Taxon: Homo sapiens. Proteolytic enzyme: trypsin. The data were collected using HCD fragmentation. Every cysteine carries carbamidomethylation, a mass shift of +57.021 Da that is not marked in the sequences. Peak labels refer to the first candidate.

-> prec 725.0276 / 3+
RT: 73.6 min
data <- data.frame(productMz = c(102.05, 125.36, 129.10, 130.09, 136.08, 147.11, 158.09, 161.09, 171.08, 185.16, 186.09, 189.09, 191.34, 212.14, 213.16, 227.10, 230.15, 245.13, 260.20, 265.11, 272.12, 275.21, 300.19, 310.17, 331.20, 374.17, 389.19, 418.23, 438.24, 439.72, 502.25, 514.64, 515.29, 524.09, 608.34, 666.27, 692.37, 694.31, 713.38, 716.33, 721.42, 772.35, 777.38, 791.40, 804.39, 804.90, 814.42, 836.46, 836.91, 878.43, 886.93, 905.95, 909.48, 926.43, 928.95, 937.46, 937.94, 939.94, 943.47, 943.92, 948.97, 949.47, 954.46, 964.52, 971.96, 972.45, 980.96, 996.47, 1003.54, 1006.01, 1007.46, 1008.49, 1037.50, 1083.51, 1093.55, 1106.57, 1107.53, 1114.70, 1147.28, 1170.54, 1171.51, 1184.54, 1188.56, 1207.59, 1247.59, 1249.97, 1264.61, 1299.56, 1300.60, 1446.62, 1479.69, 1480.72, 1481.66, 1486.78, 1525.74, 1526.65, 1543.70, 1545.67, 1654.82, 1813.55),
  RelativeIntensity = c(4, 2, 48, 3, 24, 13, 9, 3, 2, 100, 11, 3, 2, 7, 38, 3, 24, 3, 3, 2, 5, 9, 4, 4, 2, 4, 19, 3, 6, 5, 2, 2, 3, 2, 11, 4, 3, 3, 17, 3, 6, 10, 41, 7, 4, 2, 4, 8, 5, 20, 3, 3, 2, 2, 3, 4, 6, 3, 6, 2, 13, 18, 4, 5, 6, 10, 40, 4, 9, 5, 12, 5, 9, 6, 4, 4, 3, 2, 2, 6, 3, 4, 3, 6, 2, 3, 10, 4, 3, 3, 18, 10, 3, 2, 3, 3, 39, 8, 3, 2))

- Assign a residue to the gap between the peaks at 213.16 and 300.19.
  A difference of 87.03 is observed; it matches serine (S), residue mass 87.03.

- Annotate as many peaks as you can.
  147.11 y1 +K; 275.21 y2 +K; 777.38 y6; 389.19 y6++; 878.43 y7 +T; 439.72 y7++; 1007.46 y8 +E; 1170.54 y9 +Y; 1299.56 y10 +E; 1446.62 y11 +F; 1543.70 y12 +P; 772.35 y12++; 886.93 y14++ +TK; 937.46 y15++ +T; 980.96 y16++ +S; 1037.50 y17++ +L; 213.16 b2 +VL; 300.19 b3 +S; 1003.54 b9; 129.10 y1-H2O; 130.09 y1-NH3; 713.38 y6-CH4SO; 814.42 y7-CH4SO; 943.47 y8-CH4SO; 1479.69 y12-CH4SO; 1526.65 y12-NH3; 928.95 y15-NH3++; 948.97 y16-CH4SO++; 971.96 y16-H2O++; 972.45 y16-NH3++; 185.16 a2; 161.09 int(ST-CO); 171.08 int(ST-H2O); 189.09 int(ST); 212.14 int(TK-H2O); 227.10 int(PE); 230.15 int(TK); 245.13 int(PF); 418.23 int(STTK); 102.05 immonium E; 136.08 immonium Y; 949.47 y16-CH4SO++ isotope

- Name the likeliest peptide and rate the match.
  1. VLSTTKPFEYETPEM(ox)EKK [confident]